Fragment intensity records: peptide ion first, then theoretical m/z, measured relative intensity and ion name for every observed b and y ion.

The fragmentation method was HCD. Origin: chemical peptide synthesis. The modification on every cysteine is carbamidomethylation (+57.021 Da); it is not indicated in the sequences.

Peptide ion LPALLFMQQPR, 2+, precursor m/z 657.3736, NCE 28
175.119   24 y1+
211.144   166 b2+
272.172   171 y2+
282.181   539 b3+
395.265   458 b4+
400.230   109 y3+
403.703   17 y6++
460.245   9 y7++
508.349   189 b5+
516.787   17 y8++
528.289   184 y4+
552.305   17 y9++
600.832   870 y10++
655.418   84 b6+
659.329   387 y5+
786.458   36 b7+
806.398   999 y6+
914.517   36 b8+
919.482   727 y7+
1032.566   286 y8+
1042.575   53 b9+
1103.603   407 y9+
1200.656   74 y10+

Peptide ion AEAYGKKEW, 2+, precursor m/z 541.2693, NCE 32
201.087   999 b2+
205.097   156 y1+
272.124   398 b3+
324.179   20 y5++
334.140   19 y2+
405.711   231 y6++
435.187   21 b4+
439.224   40 b8++
441.229   607 y7++
462.235   263 y3+
492.209   11 b5+
505.751   200 y8++
590.330   77 y4+
620.304   13 b6+
647.351   594 y5+
748.399   58 b7+
810.414   384 y6+
877.441   123 b8+
881.452   531 y7+
1010.494   29 y8+

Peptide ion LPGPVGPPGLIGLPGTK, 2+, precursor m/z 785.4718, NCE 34
147.113   230 y1+
211.144   232 b2+
248.160   112 y2+
268.166   135 b3+
305.182   60 y3+
365.218   30 b4+
402.235   999 y4+
464.287   99 b5+
515.319   58 y5+
521.308   104 b6+
525.321   140 y11++
553.832   36 y12++
572.340   173 y6+
618.361   29 b7+
651.893   153 y14++
680.403   140 y15++
685.424   50 y7+
728.930   350 y16++
772.435   64 b9+
855.530   39 y9+
885.519   92 b10+
952.583   128 y10+
998.603   39 b11+
1049.635   347 y11+
1055.625   168 b12+
1106.657   310 y12+
1168.709   113 b13+
1205.725   41 y13+
1359.799   148 y15+

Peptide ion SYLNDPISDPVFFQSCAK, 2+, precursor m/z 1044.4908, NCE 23
147.113   34 y1+
218.150   31 y2+
251.103   179 b2+
364.187   226 b3+
378.181   52 y3+
465.213   233 y4+
478.230   189 b4+
593.257   999 b5+
740.340   381 y6+
748.366   319 y13++
803.393   292 b7+
805.880   128 y14++
862.901   341 y15++
887.408   358 y7+
890.425   182 b8+
919.443   287 y16++
1005.452   376 b9+
1083.529   801 y9+
1198.556   325 y10+
1201.573   143 b11+
1285.588   423 y11+
1348.642   59 b12+
1495.710   664 b13+
1495.725   664 y13+
1610.752   54 y14+

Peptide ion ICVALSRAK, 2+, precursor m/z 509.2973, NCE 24
147.113   93 y1+
218.150   36 y2+
274.122   759 b2+
372.740   57 y7++
373.190   229 b3+
374.251   29 y3+
400.726   21 b7++
436.245   6 b8++
444.228   133 b4+
452.755   601 y8++
461.283   215 y4+
557.312   22 b5+
574.367   241 y5+
645.404   672 y6+
744.473   999 y7+
800.445   35 b7+
871.482   50 b8+
904.503   142 y8+

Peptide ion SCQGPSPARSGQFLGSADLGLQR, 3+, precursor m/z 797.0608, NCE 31
175.119   116 y1+
248.070   313 b2+
303.178   30 y2+
376.129   103 b3+
433.150   89 b4+
473.283   137 y4+
586.367   364 y5+
607.273   119 b12++
680.807   78 b13++
701.394   152 y6+
772.431   154 y7+
859.463   214 y8+
886.974   335 y17++
916.485   885 y9+
930.490   90 y18++
941.426   37 b9+
979.016   652 y19++
1007.527   999 y20++
1029.569   216 y10+
1071.556   318 y21++
1085.479   45 b11+
1176.637   95 y11+
1213.538   73 b12+
1360.606   43 b13+

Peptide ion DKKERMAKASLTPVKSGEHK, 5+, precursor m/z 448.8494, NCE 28
147.113   155 y1+
244.129   31 b2+
279.138   169 y5++
284.172   122 y2+
294.500   88 y8+++
328.182   40 y9+++
329.852   34 b8+++
353.531   64 b9+++
420.236   92 b11+++
441.246   999 y8++
453.919   214 b12+++
470.236   79 y4+
486.270   297 b13+++
491.769   276 y9++
494.274   104 b8++
529.792   117 b9++
548.311   56 y10++
557.268   448 y5+
573.308   71 b10++
591.828   95 y11++
629.850   61 b11++
680.374   155 b12++
685.363   125 y6+
778.435   48 b14++
881.484   40 y8+

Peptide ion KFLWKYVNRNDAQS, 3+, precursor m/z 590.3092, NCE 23
106.050   450 y1+
234.108   163 y2+
276.171   93 b2+
305.146   62 y3+
433.750   47 b6++
533.749   67 y9++
575.334   167 b4+
597.797   69 y10++
690.836   100 y11++
703.429   54 b5+
732.891   299 b11++
747.378   500 y12++
768.410   700 b12++
804.359   76 y7+
820.913   999 y13++
832.439   793 b13++

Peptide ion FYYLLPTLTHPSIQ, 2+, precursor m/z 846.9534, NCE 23
147.076   10 y1+
311.139   86 b2+
444.245   32 y4+
474.202   206 b3+
497.272   17 y9++
553.814   15 y10++
581.304   31 y5+
587.286   249 b4+
682.352   32 y6+
691.888   25 y12++
700.370   213 b5+
795.436   11 y7+
896.484   17 y8+
993.536   999 y9+
1106.620   160 y10+
1219.704   58 y11+
1249.662   11 b10+
1382.768   38 y12+
1546.830   11 b13+